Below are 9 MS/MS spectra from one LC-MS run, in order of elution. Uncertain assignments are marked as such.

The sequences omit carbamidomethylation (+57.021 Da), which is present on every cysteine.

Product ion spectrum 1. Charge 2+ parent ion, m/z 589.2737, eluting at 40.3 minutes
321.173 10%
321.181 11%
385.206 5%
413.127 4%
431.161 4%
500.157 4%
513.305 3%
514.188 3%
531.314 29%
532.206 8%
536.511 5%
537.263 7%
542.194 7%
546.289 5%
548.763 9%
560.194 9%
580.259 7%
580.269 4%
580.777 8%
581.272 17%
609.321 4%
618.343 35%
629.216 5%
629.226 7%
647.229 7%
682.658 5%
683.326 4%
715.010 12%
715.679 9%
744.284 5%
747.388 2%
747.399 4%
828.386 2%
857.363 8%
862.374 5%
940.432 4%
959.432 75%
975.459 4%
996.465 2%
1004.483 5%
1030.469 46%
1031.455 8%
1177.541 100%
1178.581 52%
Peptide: FAD(-h2o)DESPISSK (prob. 45%); alternatively FADD(-h2o)ESPISSK (prob. 45%)
The site of the modification is ambiguous.
Marked peaks, assuming the first:
321.173,y3
385.206,int(SPIS)
413.127,int(AD(-h2o)DE)
431.161,b4
513.305,y5-H2O
531.314,y5
532.206,a5
542.194,b5-H2O
560.194,b5
580.269,prec-H2O(2+)
618.343,y6
629.216,b6-H2O
647.229,b6
744.284,b7
747.388,y7
857.363,b8
959.432,y9
1030.469,y10
1177.541,prec

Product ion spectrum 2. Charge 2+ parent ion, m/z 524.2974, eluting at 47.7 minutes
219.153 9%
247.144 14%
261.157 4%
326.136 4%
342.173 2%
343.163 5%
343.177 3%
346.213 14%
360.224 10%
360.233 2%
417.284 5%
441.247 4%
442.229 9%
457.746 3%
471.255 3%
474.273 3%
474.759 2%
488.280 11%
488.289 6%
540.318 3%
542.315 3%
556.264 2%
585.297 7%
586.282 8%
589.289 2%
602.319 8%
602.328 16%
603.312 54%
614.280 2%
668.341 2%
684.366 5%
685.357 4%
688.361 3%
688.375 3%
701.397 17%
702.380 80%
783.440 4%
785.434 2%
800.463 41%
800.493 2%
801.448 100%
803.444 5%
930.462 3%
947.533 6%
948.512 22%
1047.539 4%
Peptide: VFVVN(deam)QVNK (prob. 95%)
Marked peaks:
219.153,a2
247.144,b2
261.157,y2
343.163,int(VN(deam)Q)
343.177,y6-NH3(2+)
346.213,b3
360.224,y3
442.229,int(VVN(deam)Q)
471.255,y4-NH3
474.759,y8(2+)
488.280,y4
586.282,y5-NH3
603.312,y5
685.357,y6-NH3
688.361,b6
702.380,y6
801.448,y7
948.512,y8

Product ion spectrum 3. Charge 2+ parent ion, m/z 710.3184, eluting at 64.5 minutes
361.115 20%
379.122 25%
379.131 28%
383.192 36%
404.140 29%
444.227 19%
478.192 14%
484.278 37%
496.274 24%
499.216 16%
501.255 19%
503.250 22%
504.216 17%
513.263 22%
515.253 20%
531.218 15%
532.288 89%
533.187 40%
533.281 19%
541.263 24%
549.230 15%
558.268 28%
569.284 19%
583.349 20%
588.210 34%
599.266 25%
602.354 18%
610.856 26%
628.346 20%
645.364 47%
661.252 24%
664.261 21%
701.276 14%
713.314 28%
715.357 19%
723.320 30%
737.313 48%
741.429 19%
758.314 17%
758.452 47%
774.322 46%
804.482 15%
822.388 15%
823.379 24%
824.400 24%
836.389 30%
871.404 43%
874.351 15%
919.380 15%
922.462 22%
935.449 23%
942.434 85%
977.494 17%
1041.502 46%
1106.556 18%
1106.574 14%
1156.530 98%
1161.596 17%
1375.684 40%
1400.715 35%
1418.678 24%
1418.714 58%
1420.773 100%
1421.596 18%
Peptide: GILCGGPTDAVDMN (prob. 99%)
Marked peaks:
361.115,y3-H2O
379.131,y3
444.227,b4
478.192,y4
501.255,b5
531.218,y5-H2O
549.230,y5
558.268,b6
599.266,int(PTDAVD)
664.261,y6
871.404,b9
919.380,y9
942.434,b10
1041.502,b11
1156.530,b12

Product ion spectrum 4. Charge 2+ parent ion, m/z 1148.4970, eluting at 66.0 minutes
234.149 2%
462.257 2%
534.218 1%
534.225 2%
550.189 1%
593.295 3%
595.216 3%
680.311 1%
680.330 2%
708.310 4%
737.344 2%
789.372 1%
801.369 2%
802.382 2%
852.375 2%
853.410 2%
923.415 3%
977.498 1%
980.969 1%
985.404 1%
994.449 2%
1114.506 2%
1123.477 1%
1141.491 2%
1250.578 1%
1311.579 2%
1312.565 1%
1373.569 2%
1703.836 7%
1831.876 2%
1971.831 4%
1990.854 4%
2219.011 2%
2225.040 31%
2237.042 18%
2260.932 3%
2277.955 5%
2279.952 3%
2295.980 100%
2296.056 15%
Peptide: SAFCELNYTSEAADGSMDISK (prob. 90%)
Marked peaks:
234.149,y2
462.257,y4
593.295,y5
595.216,b5
680.311,a6
680.330,y6
708.310,b6
737.344,y7
852.375,y8
923.415,y9
985.404,b8
994.449,y10
1123.477,y11
1311.579,y13
1373.569,b12
1990.854,y18
2295.980,prec

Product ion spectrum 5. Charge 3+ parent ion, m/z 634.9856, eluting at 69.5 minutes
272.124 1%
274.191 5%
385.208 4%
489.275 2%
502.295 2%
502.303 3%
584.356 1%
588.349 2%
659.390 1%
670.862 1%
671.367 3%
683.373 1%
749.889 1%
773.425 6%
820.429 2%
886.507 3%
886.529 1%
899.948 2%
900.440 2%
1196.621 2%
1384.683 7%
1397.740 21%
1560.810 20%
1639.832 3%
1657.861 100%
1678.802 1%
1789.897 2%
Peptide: NMPYGPEVIREDLDVR (prob. 90%)
Marked peaks:
274.191,y2
502.295,y4
670.862,y11(2+)
820.429,y14-H2O(2+)
1397.740,y12
1560.810,y13
1639.832,y14-H2O
1657.861,y14

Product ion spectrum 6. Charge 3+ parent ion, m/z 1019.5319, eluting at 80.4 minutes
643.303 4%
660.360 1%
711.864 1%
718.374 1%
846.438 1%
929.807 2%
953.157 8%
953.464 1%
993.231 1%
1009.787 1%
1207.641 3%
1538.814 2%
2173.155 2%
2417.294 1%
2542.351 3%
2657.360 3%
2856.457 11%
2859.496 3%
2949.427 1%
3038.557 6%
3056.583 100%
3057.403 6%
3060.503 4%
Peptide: SIAQDQPGSPTVALGLSN(deam)GQVLVFQHTYK (prob. 85%)
Marked peaks:
643.303,b6
660.360,y11(2+)
846.438,y15(2+)
1207.641,y23(2+)
2173.155,y20
2542.351,y24
2657.360,y25
2856.457,y27
3056.583,prec

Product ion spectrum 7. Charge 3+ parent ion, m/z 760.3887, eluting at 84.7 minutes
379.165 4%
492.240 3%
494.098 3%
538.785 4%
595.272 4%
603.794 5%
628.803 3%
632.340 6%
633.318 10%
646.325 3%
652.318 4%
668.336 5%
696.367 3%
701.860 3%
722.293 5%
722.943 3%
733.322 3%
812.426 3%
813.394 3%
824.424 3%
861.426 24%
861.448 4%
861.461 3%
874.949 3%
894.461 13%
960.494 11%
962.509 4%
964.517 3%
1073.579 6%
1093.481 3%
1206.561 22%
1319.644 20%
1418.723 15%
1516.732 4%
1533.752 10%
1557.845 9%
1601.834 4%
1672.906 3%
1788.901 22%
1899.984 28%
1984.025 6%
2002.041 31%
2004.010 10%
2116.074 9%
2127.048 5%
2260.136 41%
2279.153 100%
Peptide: none found

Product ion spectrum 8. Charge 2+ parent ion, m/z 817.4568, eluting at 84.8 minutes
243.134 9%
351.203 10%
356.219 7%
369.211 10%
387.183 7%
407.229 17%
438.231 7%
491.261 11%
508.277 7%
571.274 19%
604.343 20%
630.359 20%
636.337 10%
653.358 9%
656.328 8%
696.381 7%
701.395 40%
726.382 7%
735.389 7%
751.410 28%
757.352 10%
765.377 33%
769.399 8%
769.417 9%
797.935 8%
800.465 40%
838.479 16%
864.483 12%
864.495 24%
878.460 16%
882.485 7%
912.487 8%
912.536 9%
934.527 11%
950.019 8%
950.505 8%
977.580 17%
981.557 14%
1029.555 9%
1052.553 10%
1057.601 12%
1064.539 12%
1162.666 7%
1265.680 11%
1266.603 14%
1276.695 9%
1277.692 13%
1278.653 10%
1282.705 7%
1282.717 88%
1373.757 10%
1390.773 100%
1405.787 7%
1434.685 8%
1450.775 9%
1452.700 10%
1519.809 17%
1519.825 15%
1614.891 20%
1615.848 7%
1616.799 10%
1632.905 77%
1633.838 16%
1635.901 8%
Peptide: IELN(deam)GQLLFINTTR as its M+1 isotope (prob. 90%)
Marked peaks:
243.134,b2
356.219,b3
491.261,y4
604.343,y5
656.328,b6
751.410,y6
769.417,b7
864.483,b8-H2O
864.495,y7
882.485,b8
977.580,y8
1029.555,b9
1162.666,y10
1277.692,y11
1373.757,y12-NH3
1390.773,y12
1519.809,y13
1632.905,prec

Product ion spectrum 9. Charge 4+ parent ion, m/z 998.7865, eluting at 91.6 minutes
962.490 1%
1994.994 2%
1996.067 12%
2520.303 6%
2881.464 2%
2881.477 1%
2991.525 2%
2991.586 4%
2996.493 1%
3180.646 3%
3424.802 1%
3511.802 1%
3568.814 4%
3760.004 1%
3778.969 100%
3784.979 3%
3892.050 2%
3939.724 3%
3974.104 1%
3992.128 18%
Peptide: VIPLGSLMWLSTTRPDDGSAVVRPVAAQDTGGAIVGEVR as its M+1 isotope (prob. 60%)
Marked peaks:
1996.067,prec(2+)
2881.477,y29
3180.646,y31
3424.802,y33
3511.802,y34
3568.814,y35
3778.969,y37
3892.050,y38

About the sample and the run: Proteins extracted in SDT buffer at 95°C, FASP digestion with trypsin, peptides extracted with formic acid/acetonitrile into PEG-preloaded vials; nanoLC (RSLC, 2-column, 108 min) DDA on timsTOF HT. Enzymatic digestion was performed using trypsin. Instrument: timsTOF HT.